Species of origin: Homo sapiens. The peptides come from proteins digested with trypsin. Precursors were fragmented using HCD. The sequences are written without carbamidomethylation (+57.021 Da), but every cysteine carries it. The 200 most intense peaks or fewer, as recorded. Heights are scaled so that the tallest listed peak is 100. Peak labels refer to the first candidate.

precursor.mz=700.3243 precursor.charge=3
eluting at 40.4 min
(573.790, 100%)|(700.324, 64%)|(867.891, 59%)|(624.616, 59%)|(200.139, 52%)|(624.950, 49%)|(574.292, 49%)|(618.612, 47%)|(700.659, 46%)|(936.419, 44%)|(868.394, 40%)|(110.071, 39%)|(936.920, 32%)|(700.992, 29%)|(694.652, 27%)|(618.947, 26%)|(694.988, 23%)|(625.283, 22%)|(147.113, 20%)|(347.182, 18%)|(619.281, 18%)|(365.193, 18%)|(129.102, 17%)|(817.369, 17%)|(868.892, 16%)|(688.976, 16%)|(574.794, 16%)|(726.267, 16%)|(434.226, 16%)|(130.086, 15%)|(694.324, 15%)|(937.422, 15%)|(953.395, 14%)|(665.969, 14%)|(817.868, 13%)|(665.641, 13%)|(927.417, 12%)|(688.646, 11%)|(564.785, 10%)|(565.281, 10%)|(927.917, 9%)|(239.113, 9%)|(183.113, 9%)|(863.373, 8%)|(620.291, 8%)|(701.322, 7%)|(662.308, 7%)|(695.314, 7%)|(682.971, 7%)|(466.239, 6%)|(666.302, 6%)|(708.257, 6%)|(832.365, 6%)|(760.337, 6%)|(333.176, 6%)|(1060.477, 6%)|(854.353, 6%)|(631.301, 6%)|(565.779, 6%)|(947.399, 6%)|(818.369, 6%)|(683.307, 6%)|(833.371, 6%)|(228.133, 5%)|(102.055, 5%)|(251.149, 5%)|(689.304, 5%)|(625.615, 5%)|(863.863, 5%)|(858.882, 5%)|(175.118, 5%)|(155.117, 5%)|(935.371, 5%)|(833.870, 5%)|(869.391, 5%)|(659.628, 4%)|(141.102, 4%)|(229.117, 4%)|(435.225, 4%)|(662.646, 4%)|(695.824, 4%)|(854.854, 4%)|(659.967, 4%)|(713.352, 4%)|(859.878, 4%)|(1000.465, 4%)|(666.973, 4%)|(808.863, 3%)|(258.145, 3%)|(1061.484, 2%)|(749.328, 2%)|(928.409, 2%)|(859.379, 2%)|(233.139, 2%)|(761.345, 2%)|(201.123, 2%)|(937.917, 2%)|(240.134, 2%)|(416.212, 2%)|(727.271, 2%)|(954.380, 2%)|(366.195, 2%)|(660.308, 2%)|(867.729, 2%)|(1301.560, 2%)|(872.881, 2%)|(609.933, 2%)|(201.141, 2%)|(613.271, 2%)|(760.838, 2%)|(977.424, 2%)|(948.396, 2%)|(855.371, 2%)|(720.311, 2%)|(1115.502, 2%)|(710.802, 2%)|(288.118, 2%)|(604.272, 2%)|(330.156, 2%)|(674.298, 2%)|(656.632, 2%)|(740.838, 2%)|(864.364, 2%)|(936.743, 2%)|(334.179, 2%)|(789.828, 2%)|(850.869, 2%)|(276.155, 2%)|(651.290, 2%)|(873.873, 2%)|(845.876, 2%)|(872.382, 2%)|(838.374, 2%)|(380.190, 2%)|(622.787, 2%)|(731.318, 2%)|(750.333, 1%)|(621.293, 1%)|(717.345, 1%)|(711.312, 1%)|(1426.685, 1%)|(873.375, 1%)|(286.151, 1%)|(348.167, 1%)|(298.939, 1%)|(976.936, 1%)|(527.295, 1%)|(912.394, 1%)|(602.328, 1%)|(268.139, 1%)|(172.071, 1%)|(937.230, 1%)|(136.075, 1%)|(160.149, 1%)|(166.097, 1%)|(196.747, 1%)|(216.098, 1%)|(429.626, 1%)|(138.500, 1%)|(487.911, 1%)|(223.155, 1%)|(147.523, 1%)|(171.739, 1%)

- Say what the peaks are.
  - y1, 147.113
- y2, 276.155
- y3, 333.176
- y4, 434.226
- y7, 749.328
- y10++, 573.790
- y11++, 631.301
- y13++, 760.337
- y14++, 817.369
- y15++, 867.891
- y16++, 936.419
- y16+++, 624.616
- y17+++, 662.308
- b2, 228.133
- b3, 365.193
- b4, 466.239
- b7, 838.374
- b8, 953.395
- b17++, 976.936
- y1-H2O, 129.102
- y1-NH3, 130.086
- y2-H2O, 258.145
- y4-H2O, 416.212
- y7-H2O, 731.318
- y10-H2O++, 564.785
- y11-NH3++, 622.787
- y14-NH3++, 808.863
- y15-H2O++, 858.882
- y16-H2O++, 927.417
- b3-H2O, 347.182
- b3-NH3, 348.167
- b8-H2O, 935.371
- a2, 200.139
- precursor-H2O+++, 694.324
- precursor-NH3+++, 694.652
- precursor+++, 700.324
- internal-TN, 216.098
- internal-IH-CO, 223.155
- internal-HT, 239.113
- internal-IH, 251.149
- internal-GET, 288.118
- internal-QRIE, 527.295
- Imm-E, 102.055
- Imm-H, 110.071
- a2 M+1, 201.141
- y3 M+1, 334.179
- b3 M+1, 366.195
- y4 M+1, 435.225
- y10++ M+1, 574.292
- y10++ M+2, 574.794
- y16+++ M+1, 624.950
- y16+++ M+2, 625.283
- y16+++ M+3, 625.615
- y17+++ M+1, 662.646
- precursor-NH3+++ M+1, 694.988
- precursor+++ M+1, 700.659
- precursor+++ M+2, 700.992
- precursor+++ M+3, 701.322
- y7 M+1, 750.333
- y13++ M+1, 760.838
- y13++ M+2, 761.345
- y14++ M+1, 817.868
- y14++ M+2, 818.369
- y15-H2O++ M+1, 859.379
- y15-H2O++ M+2, 859.878
- y15++ M+1, 868.394
- y15++ M+2, 868.892
- y15++ M+3, 869.391
- y16-H2O++ M+1, 927.917
- y16++ M+1, 936.920
- y16++ M+2, 937.422
- y16++ M+3, 937.917

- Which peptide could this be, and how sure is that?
  NIHTNEEDQRIEGETGEK
Confidence: 0.99